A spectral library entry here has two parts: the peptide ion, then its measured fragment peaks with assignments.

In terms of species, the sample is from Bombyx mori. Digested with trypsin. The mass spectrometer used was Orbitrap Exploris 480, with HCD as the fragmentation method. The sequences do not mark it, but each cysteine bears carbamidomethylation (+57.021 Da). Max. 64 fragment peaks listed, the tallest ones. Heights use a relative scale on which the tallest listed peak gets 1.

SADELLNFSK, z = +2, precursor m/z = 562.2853
120.0810:0.377(imm. F) 128.1074:0.069 129.1024:0.233(y1-H2O) 130.0865:0.141(y1-NH3) 131.0817:1.000(a2)
133.0612:0.049 136.0760:0.238 141.0660:0.041(b2-H2O) 141.1028:0.040 147.1131:0.246(y1)
159.0766:0.434(b2) 159.0922:0.112 169.0973:0.035 169.1335:0.076 172.0727:0.051
173.1289:0.035 175.1193:0.095 187.0709:0.039(internal AD) 197.1283:0.050 199.1808:0.057(internal LL-CO)
200.1397:0.045(internal LN-CO) 201.1233:0.050 211.1080:0.057 215.1390:0.034(internal EL-CO) 216.1350:0.048(y2-H2O)
217.0814:0.085(internal DE-CO) 227.1395:0.049 227.1742:0.032(internal LL) 228.1349:0.094(internal LN) 233.1287:0.039
234.1476:0.151(y2) 235.1231:0.053 235.1460:0.044 243.1341:0.042(internal EL) 245.0769:0.230(internal DE)
246.1814:0.055 262.1208:0.042(internal NF) 274.1031:0.167(b3) 297.1207:0.032 318.1832:0.038
319.1391:0.120 341.2196:0.044(internal LLN) 353.0922:0.036 358.1617:0.110(internal DEL) 381.2141:0.127(y3)
403.1471:0.037(b4) 430.2706:0.032 478.2323:0.049(y4-NH3) 495.2573:0.151(y4) 515.2721:0.036
564.3190:0.144 586.3048:0.035 608.3427:0.119(y5) 609.3451:0.196 703.3895:0.042
716.3552:0.046 717.3575:0.049 721.4281:0.065(y6) 722.4294:0.157 851.4738:0.095
879.4255:0.055 880.4240:0.111 965.4992:0.035(y8) 966.4993:0.169
Match probability: 0.99

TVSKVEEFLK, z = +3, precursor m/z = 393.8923
128.1073:0.115 129.1024:1.000(y1-H2O) 130.0865:0.213(y1-NH3) 136.0759:0.294 143.1174:0.044
147.1131:0.271(y1) 155.1178:0.073 157.1337:0.143 158.0926:0.032 166.0614:0.047
171.1128:0.047 173.1287:0.849(a2) 175.1191:0.162 183.1131:0.030(b2-H2O) 185.1281:0.048
187.1437:0.039 198.1239:0.035 199.1078:0.031 199.1806:0.170 201.1234:0.091(b2)
204.1349:0.029(y3²⁺) 215.1392:0.039 216.1345:0.174 223.1563:0.047 225.0995:0.035
227.1756:0.029 229.1171:0.044 231.1146:0.054 233.1655:0.042 246.1561:0.061
249.1236:0.028 251.1505:0.117 256.1668:0.033 259.0909:0.033 260.1972:0.093(y2)
288.2046:0.045 297.1931:0.037(internal VSK-H2O) 310.1782:0.047 315.2037:0.036(internal VSK) 358.1610:0.074(internal VEE)
376.6498:0.033 385.1591:0.043 387.2706:0.038 406.1607:0.047(internal EEF) 407.2664:0.068(y3)
409.2213:0.040 412.2253:0.081 421.2299:0.165 446.7602:0.032(y7²⁺) 468.7668:0.033
474.2811:0.042 490.2776:0.081(y8²⁺) 505.2259:0.040(internal VEEF) 510.2686:0.072 536.2980:0.062
559.3240:0.039 617.3591:0.069 647.3465:0.032(y5-H2O) 650.3779:0.031 665.3536:0.139(y5)
704.3947:0.279 764.4192:0.321(y6) 841.4512:0.067 892.5143:0.029(y7)
Match probability: 0.99